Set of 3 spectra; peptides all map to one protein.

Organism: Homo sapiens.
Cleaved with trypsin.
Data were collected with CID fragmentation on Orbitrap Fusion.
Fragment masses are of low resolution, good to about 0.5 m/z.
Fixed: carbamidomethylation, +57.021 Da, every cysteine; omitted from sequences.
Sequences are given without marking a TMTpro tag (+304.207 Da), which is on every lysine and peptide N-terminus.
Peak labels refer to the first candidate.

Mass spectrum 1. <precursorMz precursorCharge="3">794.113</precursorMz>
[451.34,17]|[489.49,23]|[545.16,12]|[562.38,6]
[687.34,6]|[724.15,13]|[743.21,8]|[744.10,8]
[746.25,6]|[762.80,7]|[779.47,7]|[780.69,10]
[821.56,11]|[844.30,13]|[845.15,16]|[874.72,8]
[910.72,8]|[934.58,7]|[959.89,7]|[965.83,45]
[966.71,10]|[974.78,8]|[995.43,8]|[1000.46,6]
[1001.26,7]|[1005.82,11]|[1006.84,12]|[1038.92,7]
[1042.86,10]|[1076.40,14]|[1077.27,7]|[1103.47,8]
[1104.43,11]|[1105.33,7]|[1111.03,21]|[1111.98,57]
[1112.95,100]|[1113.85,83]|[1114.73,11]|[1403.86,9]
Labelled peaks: {"y(1)": 451.34, "y(5)": 821.56, "y(6)(2+)": 489.49, "y(11)(2+)": 724.15, "y(14)(2+)": 874.72, "y(16)(2+)": 959.89, "y(17)(2+)": 995.43, "b(3)": 562.38, "b(7)": 934.58, "b(8)": 1005.82, "b(12)": 1403.86, "b(13)(2+)": 780.69, "b(17)(2+)": 965.83, "y(12)-H2O(2+)": 779.47}
Peptide: SAVATAEALGLDRPASDK
Match confidence: 99%

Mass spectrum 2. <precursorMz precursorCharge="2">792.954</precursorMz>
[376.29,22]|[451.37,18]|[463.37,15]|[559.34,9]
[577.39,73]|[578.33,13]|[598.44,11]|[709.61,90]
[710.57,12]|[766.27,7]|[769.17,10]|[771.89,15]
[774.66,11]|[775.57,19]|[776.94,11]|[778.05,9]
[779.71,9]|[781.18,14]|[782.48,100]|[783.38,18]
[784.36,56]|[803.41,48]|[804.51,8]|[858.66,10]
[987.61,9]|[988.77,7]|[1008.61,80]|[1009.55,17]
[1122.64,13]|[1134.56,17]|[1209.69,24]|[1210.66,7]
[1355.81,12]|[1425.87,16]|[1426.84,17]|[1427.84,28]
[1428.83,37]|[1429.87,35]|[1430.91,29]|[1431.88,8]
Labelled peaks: {"y(1)": 451.37, "y(2)": 598.44, "y(4)": 782.48, "y(6)": 1008.61, "y(7)": 1122.64, "y(8)": 1209.69, "b(1)": 376.29, "b(2)": 463.37, "b(3)": 577.39, "b(5)": 803.41, "b(7)": 987.61, "b(8)": 1134.56, "b(3)-H2O": 559.34, "precursor-H2O(2+)": 784.36, "b(3) iso1": 578.33, "y(4) iso1": 783.38, "b(5) iso1": 804.51, "y(6) iso1": 1009.55, "y(8) iso1": 1210.66}
Peptide: ASNPEPSFK
Match confidence: 99%

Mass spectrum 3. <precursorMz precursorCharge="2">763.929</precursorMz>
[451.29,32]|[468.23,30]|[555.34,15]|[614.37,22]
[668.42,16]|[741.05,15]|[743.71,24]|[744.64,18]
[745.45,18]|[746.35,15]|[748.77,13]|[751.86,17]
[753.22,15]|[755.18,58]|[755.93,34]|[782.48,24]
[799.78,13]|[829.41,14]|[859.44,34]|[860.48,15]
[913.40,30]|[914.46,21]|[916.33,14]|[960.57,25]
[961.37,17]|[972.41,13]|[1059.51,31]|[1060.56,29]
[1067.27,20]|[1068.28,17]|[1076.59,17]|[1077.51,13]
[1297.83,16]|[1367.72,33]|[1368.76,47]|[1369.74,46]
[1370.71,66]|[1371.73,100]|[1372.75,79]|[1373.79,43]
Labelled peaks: {"y(1)": 451.29, "y(2)": 614.37, "y(3)": 745.45, "y(4)": 859.44, "y(5)": 972.41, "y(6)": 1059.51, "b(1)": 468.23, "b(2)": 555.34, "b(3)": 668.42, "b(4)": 782.48, "b(5)": 913.40, "b(6)": 1076.59, "precursor-H2O(2+)": 755.18, "y(4) iso1": 860.48, "b(5) iso1": 914.46, "b(6) iso1": 1077.51}
Peptide: YSLNMYK
Match confidence: 99%

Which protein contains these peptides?
BCL-6 corepressor (BCOR, Q6W2J9).